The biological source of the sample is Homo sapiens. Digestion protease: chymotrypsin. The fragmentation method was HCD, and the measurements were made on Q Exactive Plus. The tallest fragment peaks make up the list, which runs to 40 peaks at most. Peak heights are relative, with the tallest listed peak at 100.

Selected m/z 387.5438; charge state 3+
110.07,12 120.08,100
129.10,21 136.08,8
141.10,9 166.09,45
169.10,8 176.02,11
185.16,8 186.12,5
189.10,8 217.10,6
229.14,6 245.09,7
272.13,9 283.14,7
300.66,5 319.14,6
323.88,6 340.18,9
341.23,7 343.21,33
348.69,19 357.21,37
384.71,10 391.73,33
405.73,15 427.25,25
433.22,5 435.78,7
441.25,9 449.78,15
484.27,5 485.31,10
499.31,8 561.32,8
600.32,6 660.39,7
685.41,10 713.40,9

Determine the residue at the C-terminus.
That is phenylalanine (F).

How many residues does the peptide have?
The peptide is 10 residues long.

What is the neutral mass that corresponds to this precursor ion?
Applying (m/z − 1.00728) × 3 yields 1159.610 Da.

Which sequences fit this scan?
SRKNNIPANF, high, 99%

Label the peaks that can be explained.
mz,ion
166.09,y1 +F
600.32,b5
300.66,b5²⁺
713.40,b6 +I
357.21,b6²⁺
405.73,b7²⁺ +P
441.25,b8²⁺ +A
348.69,b6-NH3²⁺
685.41,a6
141.10,int PA-CO
169.10,int PA
283.14,int PAN
120.08,immonium F